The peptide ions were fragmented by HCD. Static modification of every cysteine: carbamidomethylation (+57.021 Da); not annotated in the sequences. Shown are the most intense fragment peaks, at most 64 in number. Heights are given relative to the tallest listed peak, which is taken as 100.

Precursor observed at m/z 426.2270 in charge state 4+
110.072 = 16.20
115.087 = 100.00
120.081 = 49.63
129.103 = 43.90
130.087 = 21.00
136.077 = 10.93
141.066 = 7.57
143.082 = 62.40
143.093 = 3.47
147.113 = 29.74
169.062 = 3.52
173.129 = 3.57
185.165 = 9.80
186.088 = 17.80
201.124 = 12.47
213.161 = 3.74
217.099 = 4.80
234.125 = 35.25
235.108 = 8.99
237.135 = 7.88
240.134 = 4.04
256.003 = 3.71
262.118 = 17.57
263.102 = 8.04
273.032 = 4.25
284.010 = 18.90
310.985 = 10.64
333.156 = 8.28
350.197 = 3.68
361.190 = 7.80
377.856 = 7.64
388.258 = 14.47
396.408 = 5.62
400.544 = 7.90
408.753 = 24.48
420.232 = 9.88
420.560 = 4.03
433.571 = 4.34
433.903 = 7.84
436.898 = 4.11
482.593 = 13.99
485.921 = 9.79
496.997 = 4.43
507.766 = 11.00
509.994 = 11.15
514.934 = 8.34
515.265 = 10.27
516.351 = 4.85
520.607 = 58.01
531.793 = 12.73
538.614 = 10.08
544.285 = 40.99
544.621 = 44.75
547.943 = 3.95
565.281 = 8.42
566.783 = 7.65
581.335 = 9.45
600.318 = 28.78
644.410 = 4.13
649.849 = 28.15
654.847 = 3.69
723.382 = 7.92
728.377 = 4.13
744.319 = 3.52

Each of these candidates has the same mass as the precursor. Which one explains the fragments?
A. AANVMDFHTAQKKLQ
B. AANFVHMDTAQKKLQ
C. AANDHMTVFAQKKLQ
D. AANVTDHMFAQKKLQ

AANFVHMDTAQKKLQ, option B. The matched b and y ions number 9 for A, 14 for B, 8 for C and 8 for D.

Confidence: 99%
Fragment annotation: [(115.087, "a2"), (143.082, "b2"), (520.607, "y13^3"), (120.081, "Imm-F"), (544.621, "y14^3 iso1"), (544.285, "y14^3"), (234.125, "internal-NF-CO"), (600.318, "y10^2"), (649.849, "y11^2"), (408.753, "y7^2"), (186.088, "internal-AN"), (262.118, "internal-NF"), (110.072, "Imm-H"), (388.258, "y3"), (482.593, "y12^3"), (531.793, "y9^2"), (333.156, "internal-ANF"), (723.382, "y12^2"), (400.544, "y10^3"), (237.135, "internal-VH"), (361.190, "internal-NFV"), (516.351, "y4"), (433.571, "y11^3"), (644.410, "y5")]